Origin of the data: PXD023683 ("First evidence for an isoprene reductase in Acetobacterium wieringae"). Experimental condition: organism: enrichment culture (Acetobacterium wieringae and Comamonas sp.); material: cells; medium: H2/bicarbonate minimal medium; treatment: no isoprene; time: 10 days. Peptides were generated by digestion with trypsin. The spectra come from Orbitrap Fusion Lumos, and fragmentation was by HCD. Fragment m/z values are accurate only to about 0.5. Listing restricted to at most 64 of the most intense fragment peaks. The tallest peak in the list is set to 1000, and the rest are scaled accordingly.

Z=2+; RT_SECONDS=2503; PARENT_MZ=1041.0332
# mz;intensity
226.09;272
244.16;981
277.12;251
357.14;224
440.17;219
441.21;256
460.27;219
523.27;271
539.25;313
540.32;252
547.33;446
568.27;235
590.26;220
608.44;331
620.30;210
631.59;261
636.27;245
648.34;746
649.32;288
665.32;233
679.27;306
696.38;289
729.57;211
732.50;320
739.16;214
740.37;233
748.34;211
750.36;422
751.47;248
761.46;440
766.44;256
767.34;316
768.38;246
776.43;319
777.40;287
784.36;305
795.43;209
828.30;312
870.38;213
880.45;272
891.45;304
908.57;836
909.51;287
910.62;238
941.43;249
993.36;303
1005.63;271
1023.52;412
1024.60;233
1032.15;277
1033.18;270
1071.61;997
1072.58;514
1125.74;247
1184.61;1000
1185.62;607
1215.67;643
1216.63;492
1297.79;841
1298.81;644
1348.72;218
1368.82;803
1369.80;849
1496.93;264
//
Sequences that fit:
#1 LNENNQALLYFLTSTDPK, 99%
Mods: none
Monoisotopic mass: 2080.0477 Da
Mass error: +2.0 ppm
Matched intensity: 55%
Bond coverage: 12 of 17
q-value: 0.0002
Neutral mass: 2080.052 Da
Residues whose order the peaks leave open: L1-E3, T15-D16, P17-K18
Matched peaks:
* 244.16 = y(2)
* 460.27 = y(4)
* 547.33 = y(5)
* 648.34 = y(6)
* 761.46 = y(7)
* 908.57 = y(8)
* 1071.61 = y(9)
* 1184.61 = y(10)
* 1297.79 = y(11)
* 1368.82 = y(12)
* 1496.93 = y(13)
* 357.14 = b(3)
* 784.36 = b(7)
* 891.45 = y(8)-NH3
* 568.27 = b(5)-NH3
* 696.38 = b(6)-NH3
* 766.44 = b(7)-H2O
* 767.34 = b(7)-NH3
* 880.45 = b(8)-NH3
* 1032.15 = precursor-H2O++
* 649.32 = y(6) isotope
* 909.51 = y(8) isotope
* 1072.58 = y(9) isotope
* 1185.62 = y(10) isotope
* 1298.81 = y(11) isotope
* 1369.80 = y(12) isotope